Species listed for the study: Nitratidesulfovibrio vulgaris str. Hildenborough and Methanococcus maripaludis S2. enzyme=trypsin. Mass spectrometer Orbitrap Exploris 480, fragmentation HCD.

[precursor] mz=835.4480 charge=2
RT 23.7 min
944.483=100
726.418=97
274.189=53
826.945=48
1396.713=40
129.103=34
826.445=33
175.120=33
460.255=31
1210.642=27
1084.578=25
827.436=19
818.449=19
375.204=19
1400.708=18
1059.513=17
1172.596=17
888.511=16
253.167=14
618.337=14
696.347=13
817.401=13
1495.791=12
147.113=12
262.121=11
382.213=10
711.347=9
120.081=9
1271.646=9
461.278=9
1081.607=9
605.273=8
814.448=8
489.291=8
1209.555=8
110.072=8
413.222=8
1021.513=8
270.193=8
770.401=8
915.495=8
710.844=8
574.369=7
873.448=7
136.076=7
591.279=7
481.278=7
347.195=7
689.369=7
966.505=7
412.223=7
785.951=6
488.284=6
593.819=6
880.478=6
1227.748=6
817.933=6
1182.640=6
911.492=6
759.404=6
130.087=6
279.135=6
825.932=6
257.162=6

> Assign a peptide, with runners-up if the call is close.
IREVLDANGIEGEVR
Probability: 99%

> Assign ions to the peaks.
{"y1": 175.120, "y2": 274.189, "y4": 460.255, "y7": 759.404, "y8": 873.448, "y9": 944.483, "y10": 1059.513, "y11": 1172.596, "y13": 1400.708, "b2": 270.193, "b6": 726.418, "b8": 911.492, "b10": 1081.607, "b11": 1210.642, "b13": 1396.713, "b14": 1495.791, "y2-NH3": 257.162, "y14-NH3++": 770.401, "b2-NH3": 253.167, "b3-NH3": 382.213, "b4-NH3": 481.278, "p-H2O++": 826.445, "p-NH3++": 826.945}